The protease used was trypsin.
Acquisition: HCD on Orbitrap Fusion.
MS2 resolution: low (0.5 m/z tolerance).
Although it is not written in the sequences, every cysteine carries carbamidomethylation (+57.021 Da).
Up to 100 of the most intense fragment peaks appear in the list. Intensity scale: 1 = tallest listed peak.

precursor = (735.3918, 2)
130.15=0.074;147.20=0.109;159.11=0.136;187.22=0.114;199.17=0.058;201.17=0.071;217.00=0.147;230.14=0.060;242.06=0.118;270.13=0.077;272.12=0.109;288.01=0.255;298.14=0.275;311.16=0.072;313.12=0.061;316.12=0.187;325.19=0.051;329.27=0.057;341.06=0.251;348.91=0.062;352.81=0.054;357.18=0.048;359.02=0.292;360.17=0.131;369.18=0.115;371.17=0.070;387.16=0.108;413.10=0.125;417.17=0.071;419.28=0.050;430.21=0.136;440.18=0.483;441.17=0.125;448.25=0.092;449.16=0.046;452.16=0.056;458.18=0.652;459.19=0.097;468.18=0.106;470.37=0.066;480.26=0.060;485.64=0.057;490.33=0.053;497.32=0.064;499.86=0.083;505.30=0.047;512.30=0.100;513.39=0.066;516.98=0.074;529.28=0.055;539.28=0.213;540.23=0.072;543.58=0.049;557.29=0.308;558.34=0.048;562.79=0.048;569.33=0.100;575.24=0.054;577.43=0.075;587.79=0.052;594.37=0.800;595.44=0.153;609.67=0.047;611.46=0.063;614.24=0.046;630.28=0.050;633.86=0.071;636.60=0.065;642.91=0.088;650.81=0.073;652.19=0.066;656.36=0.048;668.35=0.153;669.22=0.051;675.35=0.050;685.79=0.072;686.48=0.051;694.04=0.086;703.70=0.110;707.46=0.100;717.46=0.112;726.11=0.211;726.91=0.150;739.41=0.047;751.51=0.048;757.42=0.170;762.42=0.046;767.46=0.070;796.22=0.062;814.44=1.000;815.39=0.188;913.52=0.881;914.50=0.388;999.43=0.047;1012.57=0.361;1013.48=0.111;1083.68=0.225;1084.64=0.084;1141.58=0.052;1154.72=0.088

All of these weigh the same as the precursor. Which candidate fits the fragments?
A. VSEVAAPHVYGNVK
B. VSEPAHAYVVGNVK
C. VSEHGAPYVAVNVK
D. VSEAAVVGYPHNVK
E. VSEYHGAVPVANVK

Which one? D, VSEAAVVGYPHNVK. Series b and y, matched ions: 10 for A, 10 for B, 9 for C, 18 for D and 9 for E.

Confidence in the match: 0.99
Explained peaks:
y1-NH3: 130.15
y1: 147.20
a2: 159.11
b2: 187.22
b3-H2O: 298.14
b3: 316.12
b4-H2O: 369.18
b4: 387.16
a5: 430.21
b5-H2O: 440.18
b5-H2O isotope: 441.17
b5: 458.18
b5 isotope: 459.19
y4-NH3: 480.26
y4: 497.32
a6: 529.28
b6-H2O: 539.28
b6-H2O isotope: 540.23
b6: 557.29
b6 isotope: 558.34
y5: 594.37
y5 isotope: 595.44
b7: 656.36
y6-H2O: 739.41
y6: 757.42
y7: 814.44
y7 isotope: 815.39
y8: 913.52
y8 isotope: 914.50
y9: 1012.57
y9 isotope: 1013.48
y10: 1083.68
y10 isotope: 1084.64
y11: 1154.72